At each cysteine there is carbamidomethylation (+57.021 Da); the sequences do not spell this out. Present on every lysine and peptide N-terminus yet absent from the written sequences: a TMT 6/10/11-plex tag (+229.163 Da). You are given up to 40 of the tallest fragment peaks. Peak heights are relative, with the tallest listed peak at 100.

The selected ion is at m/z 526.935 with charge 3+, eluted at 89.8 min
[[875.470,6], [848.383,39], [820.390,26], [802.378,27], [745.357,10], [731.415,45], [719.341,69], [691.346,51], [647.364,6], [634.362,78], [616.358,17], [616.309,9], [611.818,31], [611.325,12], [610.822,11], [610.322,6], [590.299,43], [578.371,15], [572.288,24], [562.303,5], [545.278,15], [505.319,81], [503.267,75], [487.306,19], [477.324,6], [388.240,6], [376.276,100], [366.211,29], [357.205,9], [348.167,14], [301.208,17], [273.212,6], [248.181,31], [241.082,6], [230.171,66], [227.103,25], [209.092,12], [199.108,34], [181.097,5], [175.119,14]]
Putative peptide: ASDSEEPEEK
Estimated confidence: 99%
Alternative assignments: -
Calculated monoisotopic mass: 1577.7826 Da | Intensity explained: 78% | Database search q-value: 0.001 | Protein's organism: Homo sapiens
Fragment matches: {"internal-EP-CO": 199.108, "internal-EP-H2O": 209.092, "internal-EP": 227.103, "whole tag": 230.171, "a1": 273.212, "b1": 301.208, "y4-H2O++": 357.205, "y4++": 366.211, "y1": 376.276, "b2": 388.240, "y2-H2O": 487.306, "b3": 503.267, "y2": 505.319, "a4": 562.303, "b4-H2O": 572.288, "b4": 590.299, "y3": 634.362, "a5": 691.346, "b5": 719.341, "y4": 731.415, "a6": 820.390, "b6": 848.383}

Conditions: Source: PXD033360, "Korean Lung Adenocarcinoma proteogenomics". Biological source: Homo sapiens. The sample: material: lung tissue; clinical group: never-smoker lung adenocarcinoma without EGFR or ALK alteration; extract: tryptic peptides, high-pH reversed-phase fraction, global proteome; fraction: 22. enzyme=trypsin. MS instrument: Q Exactive | fragmentation: HCD.